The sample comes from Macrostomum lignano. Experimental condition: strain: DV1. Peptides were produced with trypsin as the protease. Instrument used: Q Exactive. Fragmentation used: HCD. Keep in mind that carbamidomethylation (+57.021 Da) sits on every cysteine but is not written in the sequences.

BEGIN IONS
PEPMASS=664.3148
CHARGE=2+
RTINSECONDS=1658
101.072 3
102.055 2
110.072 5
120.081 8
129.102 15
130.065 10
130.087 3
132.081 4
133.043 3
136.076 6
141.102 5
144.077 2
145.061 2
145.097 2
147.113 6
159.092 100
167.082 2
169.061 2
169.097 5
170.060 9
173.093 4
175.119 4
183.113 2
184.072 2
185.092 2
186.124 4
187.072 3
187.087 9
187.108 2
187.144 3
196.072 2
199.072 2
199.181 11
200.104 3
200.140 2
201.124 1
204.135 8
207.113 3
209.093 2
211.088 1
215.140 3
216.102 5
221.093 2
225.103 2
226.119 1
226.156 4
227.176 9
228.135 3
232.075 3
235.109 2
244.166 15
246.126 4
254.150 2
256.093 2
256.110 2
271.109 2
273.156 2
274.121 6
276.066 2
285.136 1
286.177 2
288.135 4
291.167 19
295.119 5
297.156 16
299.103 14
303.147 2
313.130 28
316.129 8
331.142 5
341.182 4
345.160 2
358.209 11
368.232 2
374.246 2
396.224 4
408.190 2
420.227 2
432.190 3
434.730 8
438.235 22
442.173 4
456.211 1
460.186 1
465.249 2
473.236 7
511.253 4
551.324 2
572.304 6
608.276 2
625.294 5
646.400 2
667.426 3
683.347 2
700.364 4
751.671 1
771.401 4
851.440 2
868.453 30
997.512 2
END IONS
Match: GSWEPAQVDNPK
Posterior probability: 0.99
Modifications: none | Formula: C58H86N16O20 | Calculated mass: 1326.6204 Da | Error: -4.1 ppm | Explained intensity: 58% | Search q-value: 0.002 | Order taken from the database: G1-S2
Peak labels: {"Imm-W": 159.092, "y(8)": 868.453, "b(3)-H2O": 313.130, "int(PAQ)": 297.156, "y(1)-H2O": 129.102, "y(2)": 244.166, "y(3)": 358.209, "int(WE)": 316.129, "y(8)(2+)": 434.730, "y(4)": 473.236, "y(5)": 572.304, "y(1)": 147.113, "int(SW)": 274.121, "int(PA)": 169.097, "int(PA-CO)": 141.102, "int(PAQVDN)": 625.294, "b(3)": 331.142, "int(PAQVD)": 511.253, "int(SW-CO)": 246.126, "y(6)": 700.364, "int(PAQV)": 396.224, "y(2)-H2O": 226.156, "b(4)-H2O": 442.173, "y(7)": 771.401, "y(3)-NH3": 341.182, "int(WE-CO)": 288.135, "Imm-Q": 101.072, "int(QV)": 228.135, "a(4)": 432.190, "y(1)-NH3": 130.087, "int(AQ)": 200.104, "Imm-E": 102.055, "int(SW-H2O)": 256.110, "int(QV-CO)": 200.140, "a(3)": 303.147, "b(2)": 145.061, "b(4)": 460.186, "y(4)-NH3": 456.211}